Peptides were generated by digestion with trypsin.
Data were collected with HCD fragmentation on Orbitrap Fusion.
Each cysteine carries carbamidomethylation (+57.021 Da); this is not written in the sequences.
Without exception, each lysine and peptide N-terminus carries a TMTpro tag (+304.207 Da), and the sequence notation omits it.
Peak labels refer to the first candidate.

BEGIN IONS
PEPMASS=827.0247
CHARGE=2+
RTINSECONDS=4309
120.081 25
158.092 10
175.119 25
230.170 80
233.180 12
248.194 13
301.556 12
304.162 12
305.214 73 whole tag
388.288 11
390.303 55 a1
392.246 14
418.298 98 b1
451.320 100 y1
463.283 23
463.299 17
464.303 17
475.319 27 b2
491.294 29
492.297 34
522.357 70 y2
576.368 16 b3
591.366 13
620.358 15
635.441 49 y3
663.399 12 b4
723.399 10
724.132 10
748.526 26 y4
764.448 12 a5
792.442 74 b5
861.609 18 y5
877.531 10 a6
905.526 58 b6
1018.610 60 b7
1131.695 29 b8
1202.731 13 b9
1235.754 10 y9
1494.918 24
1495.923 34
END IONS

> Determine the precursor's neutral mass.
By the relation M = (m/z − 1.00728) × 2, M is 1652.035 Da.

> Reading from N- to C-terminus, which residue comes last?
Lysine (K).

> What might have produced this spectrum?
{"LGTSELLLAK": "99%"}

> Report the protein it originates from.
Arf-GAP with SH3 domain, ANK repeat and PH domain-containing protein 1 (Asap1, Q1AAU6), residues 511 to 520; number of other genes with the same peptide: 2.

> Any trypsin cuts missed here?
Missed sites: 0.